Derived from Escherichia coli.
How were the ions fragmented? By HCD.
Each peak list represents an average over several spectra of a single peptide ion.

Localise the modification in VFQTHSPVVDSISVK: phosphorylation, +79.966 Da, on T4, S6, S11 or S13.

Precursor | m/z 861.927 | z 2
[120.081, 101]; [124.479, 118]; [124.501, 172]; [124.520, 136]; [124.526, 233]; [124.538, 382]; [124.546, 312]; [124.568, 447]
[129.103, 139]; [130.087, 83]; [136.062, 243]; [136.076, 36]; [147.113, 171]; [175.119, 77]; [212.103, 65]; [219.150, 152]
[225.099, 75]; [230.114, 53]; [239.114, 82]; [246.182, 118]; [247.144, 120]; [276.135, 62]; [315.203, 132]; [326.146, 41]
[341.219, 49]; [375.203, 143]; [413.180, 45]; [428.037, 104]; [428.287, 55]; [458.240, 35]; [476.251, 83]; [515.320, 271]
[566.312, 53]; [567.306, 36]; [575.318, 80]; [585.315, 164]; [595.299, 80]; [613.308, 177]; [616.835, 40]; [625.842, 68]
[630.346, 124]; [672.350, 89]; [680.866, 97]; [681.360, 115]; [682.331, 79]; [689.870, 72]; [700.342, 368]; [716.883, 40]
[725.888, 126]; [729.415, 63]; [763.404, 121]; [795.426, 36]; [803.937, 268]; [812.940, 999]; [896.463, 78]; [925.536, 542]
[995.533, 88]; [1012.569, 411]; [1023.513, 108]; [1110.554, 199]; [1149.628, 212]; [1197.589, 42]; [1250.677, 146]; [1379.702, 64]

The ions y3 at 413.180 and b11 at 1197.589 fit S13 and not S11. The site that agrees with b6 at 700.342, b9 at 995.533 and y9 at 1023.513 is S13 and not S6. Localization to S13 is in line with b5 at 613.308, b6 at 700.342 and b10 at 1110.554; localization to T4 is not. Modification site S13, peptide VFQTHSPVVDSIS[+79.9663]VK.

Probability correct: 99%
Ions assigned: 812.940 prec-H3PO4(2+), 925.536 y9-H3PO4, 1012.569 y10-H3PO4, 700.342 b6, 515.320 y5-H3PO4, 1149.628 y11-H3PO4, 1110.554 b10, 613.308 b5, 147.113 y1, 585.315 a5, 219.150 a2, 1250.677 y12-H3PO4, 375.203 b3, 129.103 y1-H2O, 315.203 y3-H3PO4, 630.346 y6-H3PO4, 763.404 y14-H3PO4(2+), 247.144 b2, 246.182 y2, 1023.513 y9, 120.081 immonium F, 672.350 a6, 995.533 b9, 476.251 b4, 130.087 y1-NH3, 239.114 int. TH, 575.318 y11-H3PO4(2+), 595.299 b5-H2O, 682.331 b6-H2O, 896.463 b8, 225.099 int. HS, 689.870 y13-H3PO4(2+), 625.842 y12-H3PO4(2+), 212.103 int. QT-H2O, 1379.702 b13-H3PO4, 729.415 y7-H3PO4, 276.135 int. FQ, 428.287 y4-H3PO4, 230.114 int. QT, 413.180 y3, 1197.589 b11, 326.146 int. THS, 458.240 b4-H2O